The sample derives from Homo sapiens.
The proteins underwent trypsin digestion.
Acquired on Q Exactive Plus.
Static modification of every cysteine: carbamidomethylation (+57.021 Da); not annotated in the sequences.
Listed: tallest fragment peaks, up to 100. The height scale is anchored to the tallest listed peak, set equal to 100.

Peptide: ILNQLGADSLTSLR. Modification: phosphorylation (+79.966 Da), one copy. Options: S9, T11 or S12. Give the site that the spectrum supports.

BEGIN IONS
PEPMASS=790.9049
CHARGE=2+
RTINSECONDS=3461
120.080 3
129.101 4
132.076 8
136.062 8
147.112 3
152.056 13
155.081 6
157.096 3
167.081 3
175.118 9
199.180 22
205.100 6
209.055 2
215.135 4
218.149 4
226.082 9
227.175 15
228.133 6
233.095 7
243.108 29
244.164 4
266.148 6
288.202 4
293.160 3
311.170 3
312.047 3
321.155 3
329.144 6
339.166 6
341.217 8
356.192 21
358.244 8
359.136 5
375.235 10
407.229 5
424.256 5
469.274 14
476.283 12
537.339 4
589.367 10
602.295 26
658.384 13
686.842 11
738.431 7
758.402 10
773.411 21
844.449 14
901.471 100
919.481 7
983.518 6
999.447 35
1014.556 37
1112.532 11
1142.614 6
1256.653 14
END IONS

The residue carrying it is S9: ILNQLGADS[Phospho]LTSLR. Placement on S9 fits y4 at 476.283 and y5 at 589.367; placement on T11 does not. Looking at y3 at 375.235, y4 at 476.283 and y5 at 589.367, the match is with S9, not with S12.

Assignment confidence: high, 99%
Fragment annotation:
* 175.118 = y1
* 199.180 = a2
* 227.175 = b2
* 228.133 = internal-LN
* 243.108 = internal-NQ
* 288.202 = y2
* 341.217 = b3
* 356.192 = internal-LNQ
* 375.235 = y3
* 469.274 = b4
* 476.283 = y4
* 589.367 = y5
* 658.384 = y6-H3PO4
* 773.411 = y7-H3PO4
* 844.449 = y8-H3PO4
* 901.471 = y9-H3PO4
* 999.447 = y9
* 1014.556 = y10-H3PO4
* 1112.532 = y10
* 1142.614 = y11-H3PO4
* 1256.653 = y12-H3PO4